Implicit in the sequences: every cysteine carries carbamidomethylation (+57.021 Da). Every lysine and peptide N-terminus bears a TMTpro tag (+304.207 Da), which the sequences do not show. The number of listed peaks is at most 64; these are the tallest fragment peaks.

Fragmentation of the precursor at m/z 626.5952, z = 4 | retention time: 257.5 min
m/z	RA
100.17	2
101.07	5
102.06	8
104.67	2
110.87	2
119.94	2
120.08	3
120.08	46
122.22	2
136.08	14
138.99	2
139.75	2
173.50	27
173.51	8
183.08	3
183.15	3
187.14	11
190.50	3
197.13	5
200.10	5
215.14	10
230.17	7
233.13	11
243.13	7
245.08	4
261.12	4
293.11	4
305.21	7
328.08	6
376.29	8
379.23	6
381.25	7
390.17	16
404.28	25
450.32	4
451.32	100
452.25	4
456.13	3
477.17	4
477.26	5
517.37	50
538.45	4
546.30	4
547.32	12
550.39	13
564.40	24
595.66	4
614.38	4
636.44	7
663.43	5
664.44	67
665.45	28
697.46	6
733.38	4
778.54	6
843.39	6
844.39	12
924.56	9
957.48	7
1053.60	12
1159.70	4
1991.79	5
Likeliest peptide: VIFPYEAQNDDELTIK (99%)
Share of listed intensity explained: 71%
Cleavages seen: 9 of 15
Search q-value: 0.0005
Protein match: SH3 domain-containing kinase-binding protein 1 (Sh3kbp1, Q8R550)
Residues: 318-333
Measured neutral mass: 2502.352 Da
Stretches of unproven order: P4-Y5, A7-E12
Peak annotations: 101.07 is immonium Q, 102.06 is immonium E, 120.08 is immonium F, 136.08 is immonium Y, 187.14 is int(LT-28), 197.13 is int(LT-18), 200.10 is int(AQ), 215.14 is int(LT), 233.13 is int(PY-28), 243.13 is int(EL), 245.08 is int(DE), 261.12 is int(PY), 293.11 is int(YE), 305.21 is intact tag, 376.29 is a1, 390.17 is int(PYE), 404.28 is b1, 451.32 is y1, 517.37 is b2, 564.40 is y2, 636.44 is a3, 664.44 is b3, 665.45 is y3, 778.54 is y4, 924.56 is b5, 1053.60 is b6

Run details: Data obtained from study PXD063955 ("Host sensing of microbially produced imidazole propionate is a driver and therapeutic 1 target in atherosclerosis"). The sample was taken from Mus musculus. Digest: trypsin. Setup: Orbitrap Fusion, HCD.